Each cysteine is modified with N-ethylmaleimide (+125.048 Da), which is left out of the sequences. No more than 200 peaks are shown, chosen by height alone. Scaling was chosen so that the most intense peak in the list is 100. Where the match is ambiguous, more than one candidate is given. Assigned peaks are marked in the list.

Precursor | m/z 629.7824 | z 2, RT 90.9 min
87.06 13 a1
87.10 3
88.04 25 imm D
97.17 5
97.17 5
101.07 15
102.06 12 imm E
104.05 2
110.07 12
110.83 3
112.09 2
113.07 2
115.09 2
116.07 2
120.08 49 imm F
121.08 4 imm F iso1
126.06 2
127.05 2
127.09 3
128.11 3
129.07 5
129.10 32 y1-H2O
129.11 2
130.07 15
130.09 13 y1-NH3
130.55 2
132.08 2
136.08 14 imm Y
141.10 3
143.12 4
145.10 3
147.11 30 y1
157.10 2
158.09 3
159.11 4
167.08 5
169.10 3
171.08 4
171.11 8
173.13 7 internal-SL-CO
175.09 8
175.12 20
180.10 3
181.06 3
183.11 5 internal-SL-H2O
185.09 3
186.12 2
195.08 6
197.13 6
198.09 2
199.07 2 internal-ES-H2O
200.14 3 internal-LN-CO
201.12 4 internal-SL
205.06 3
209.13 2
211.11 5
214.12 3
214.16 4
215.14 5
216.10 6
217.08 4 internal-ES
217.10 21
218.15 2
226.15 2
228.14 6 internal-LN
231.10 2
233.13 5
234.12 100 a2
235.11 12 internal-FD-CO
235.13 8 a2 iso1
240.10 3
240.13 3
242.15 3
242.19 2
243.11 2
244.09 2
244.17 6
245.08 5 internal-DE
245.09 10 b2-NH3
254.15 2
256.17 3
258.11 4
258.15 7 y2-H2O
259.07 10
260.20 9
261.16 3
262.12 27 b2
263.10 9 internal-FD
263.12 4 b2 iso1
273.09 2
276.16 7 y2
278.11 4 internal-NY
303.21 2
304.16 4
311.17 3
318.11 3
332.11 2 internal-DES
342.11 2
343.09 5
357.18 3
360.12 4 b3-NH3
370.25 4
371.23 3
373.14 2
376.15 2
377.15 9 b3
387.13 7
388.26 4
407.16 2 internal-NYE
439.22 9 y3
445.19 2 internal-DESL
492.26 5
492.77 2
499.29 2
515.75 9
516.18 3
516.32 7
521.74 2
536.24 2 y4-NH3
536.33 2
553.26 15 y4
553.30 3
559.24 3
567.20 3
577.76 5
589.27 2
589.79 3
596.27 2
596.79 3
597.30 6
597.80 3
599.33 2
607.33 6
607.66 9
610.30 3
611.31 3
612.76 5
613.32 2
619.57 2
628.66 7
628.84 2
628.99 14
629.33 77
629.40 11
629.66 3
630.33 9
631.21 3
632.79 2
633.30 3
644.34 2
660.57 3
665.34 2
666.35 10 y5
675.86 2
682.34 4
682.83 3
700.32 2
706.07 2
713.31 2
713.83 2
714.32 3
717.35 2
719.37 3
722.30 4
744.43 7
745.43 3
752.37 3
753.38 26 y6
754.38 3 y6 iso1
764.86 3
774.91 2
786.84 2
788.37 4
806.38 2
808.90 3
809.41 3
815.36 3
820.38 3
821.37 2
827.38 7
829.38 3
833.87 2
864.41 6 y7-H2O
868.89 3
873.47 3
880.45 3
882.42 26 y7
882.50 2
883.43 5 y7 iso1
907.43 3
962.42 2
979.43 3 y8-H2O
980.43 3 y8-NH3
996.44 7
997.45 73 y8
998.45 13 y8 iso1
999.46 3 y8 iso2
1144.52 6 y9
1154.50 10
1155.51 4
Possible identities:
1. NFDESLNYEK (firm)
Precursor error: -0.9 ppm | Explained intensity: 48% | Cleavages seen: 9 of 9 | Protein: Nonsense-mediated mRNA decay factor SMG8 (CG6729, Q9VKQ6) | Taxon: Drosophila melanogaster | Observed mass: 1257.550 Da
Probably mixed in: DLDREDAQNQALQLQK (3+), giving 388.26 -> y3 | 516.32 -> y4 | 629.40 -> y5 | 815.36 -> b7

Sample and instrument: Derived from Drosophila melanogaster. Recorded for this sample: strain: S2R+; material: cells; genotype: control knockdown (lacZ dsRNA). Digestion enzyme: trypsin. Data were collected with HCD fragmentation on Q Exactive Plus.